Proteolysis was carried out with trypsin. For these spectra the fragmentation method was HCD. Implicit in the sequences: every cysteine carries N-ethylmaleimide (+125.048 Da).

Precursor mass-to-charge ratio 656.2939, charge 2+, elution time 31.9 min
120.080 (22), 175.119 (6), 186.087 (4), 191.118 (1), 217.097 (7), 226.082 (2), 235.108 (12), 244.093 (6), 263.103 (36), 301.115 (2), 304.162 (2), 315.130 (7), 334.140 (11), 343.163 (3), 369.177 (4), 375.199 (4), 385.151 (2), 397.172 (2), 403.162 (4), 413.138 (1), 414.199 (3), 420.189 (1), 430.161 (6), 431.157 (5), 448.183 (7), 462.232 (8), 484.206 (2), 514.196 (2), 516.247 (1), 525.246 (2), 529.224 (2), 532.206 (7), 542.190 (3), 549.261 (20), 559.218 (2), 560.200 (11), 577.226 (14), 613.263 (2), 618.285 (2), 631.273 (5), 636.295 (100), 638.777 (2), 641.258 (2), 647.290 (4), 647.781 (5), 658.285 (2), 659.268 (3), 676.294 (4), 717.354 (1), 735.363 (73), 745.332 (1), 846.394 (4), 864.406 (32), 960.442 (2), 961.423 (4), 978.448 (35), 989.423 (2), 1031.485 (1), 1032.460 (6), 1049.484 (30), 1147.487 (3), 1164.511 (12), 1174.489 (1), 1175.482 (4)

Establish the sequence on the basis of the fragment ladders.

The precursor has m/z 656.2939 and charge 2+, which gives a neutral mass of 1310.573 Da.

Reading from the C-terminal end, the y series starts at water plus a proton (19.018):
y1 175.119: +156.101 = R
y2 304.162: +129.043 = E
y3 375.199: +71.037 = A
y4 462.232: +87.033 = S
y5 549.261: +87.029 = S
y6 636.295: +87.034 = S
y7 735.363: +99.068 = V
y8 864.406: +129.043 = E
y9 978.448: +114.042 = N
y10 1049.484: +71.036 = A
y11 1164.511: +115.027 = D
From the final y ion to the full peptide (MH+): 147.07 = F

b ions, from the N-terminus, starting at a proton (1.007):
b2 263.103: +262.096 = possibly D + F, or M + M (order not shown)
b3 334.140: +71.037 = A
b4 448.183: +114.043 = N
b5 577.226: +129.043 = E
b6 676.294: +99.068 = V

So the match is FDANEVSSSAER, and its mass works out to 1310.574 Da.

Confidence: 0.99
What each peak is: y1+ 175.12, y2+ 304.16, y3+ 375.20, y4+ 462.23, y5+ 549.26, y6+ 636.30, y7+ 735.36, y8+ 864.41, y9+ 978.45, y10+ 1049.48, y10++ 525.25, y11+ 1164.51, b2+ 263.10, b3+ 334.14, b4+ 448.18, b5+ 577.23, b6+ 676.29, y6-H2O+ 618.29, y7-H2O+ 717.35, y8-H2O+ 846.39, y9-H2O+ 960.44, y9-NH3+ 961.42, y10-H2O+ 1031.49, y10-NH3+ 1032.46, y10-H2O++ 516.25, y11-NH3+ 1147.49, b4-NH3+ 431.16, b5-H2O+ 559.22, b5-NH3+ 560.20, b6-H2O+ 658.29, b6-NH3+ 659.27, a2+ 235.11, a4+ 420.19, precursor-H2O++ 647.29, precursor-NH3++ 647.78, int. AN 186.09, int. NE-H2O 226.08, int. NE 244.09, int. DAN 301.12, int. ANE 315.13, int. NEV 343.16, int. ANEV 414.20, imm. F 120.08